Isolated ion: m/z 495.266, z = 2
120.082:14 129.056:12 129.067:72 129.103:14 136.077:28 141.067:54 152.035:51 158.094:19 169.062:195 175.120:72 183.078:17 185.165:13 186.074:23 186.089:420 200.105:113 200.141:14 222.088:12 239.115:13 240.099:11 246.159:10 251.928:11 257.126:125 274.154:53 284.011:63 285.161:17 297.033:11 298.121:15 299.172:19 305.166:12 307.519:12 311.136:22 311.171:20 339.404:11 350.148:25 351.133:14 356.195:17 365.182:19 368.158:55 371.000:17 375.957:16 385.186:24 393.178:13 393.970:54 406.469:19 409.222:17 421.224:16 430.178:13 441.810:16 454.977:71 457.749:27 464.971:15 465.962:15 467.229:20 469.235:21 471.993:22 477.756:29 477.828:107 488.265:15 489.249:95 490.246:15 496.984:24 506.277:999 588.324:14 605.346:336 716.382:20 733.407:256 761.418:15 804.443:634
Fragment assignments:
y1 +R	175.120
y3 +SF	409.222
y4 +P	506.277
y5 +V	605.346
y6 +Q	733.407
y7 +A	804.443
b2 +GQ	186.089
b3 +A	257.126
b4 +Q	385.186
y2-NH3	305.166
y4-H2O	488.265
y4-NH3	489.249
y5-NH3	588.324
y6-NH3	716.382
y8-H2O^2	457.749
b2-NH3	169.062
b3-H2O	239.115
b3-NH3	240.099
b4-NH3	368.158
b5-NH3	467.229
a2	158.094
internal QA	200.105
internal AQV	299.172
imm F	120.082
ID: GQAQVPSFR
How sure: secure
Other possibilities: none close
Monoisotopic mass: 988.5090 Da
Share of listed intensity explained: 76%
From protein: Integrator complex subunit 1 (INTS1, Q8N201)
Protein's organism: Homo sapiens
Precursor neutral mass: 988.517 Da

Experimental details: Species of origin: Homo sapiens. Protease used: trypsin. For these spectra the fragmentation method was HCD.